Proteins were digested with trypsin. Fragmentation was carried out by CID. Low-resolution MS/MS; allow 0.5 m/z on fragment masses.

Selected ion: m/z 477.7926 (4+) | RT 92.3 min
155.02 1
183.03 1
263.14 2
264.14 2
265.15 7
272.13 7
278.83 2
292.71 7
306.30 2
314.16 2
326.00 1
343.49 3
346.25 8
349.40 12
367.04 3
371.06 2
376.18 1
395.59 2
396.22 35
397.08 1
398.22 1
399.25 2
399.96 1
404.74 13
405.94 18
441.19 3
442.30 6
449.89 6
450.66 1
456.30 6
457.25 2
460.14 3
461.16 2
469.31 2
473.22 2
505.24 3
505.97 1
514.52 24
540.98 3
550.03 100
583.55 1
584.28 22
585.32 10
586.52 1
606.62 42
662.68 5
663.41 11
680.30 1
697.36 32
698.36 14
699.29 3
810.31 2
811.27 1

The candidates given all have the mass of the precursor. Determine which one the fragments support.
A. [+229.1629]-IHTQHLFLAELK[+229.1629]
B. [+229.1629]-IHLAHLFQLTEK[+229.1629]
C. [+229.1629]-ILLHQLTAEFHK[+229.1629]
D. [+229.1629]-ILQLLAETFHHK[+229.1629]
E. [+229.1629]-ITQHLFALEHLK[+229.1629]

Candidate D. The counts of b and y ions that match are 2 for A, 5 for B, 6 for C, 16 for D and 3 for E.

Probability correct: 0.99
Assignments: b4(2+) = 349.40, y8(3+) = 404.74, b5(2+) = 405.94, b6(2+) = 441.19, y9(3+) = 442.30, y5(2+) = 449.89, b2 = 456.30, b2+i = 457.25, y6(2+) = 514.52, y7(2+) = 550.03, b3 = 584.28, b3+i = 585.32, y8(2+) = 606.62, y9(2+) = 662.68, b4 = 697.36, b5 = 810.31, b5+i = 811.27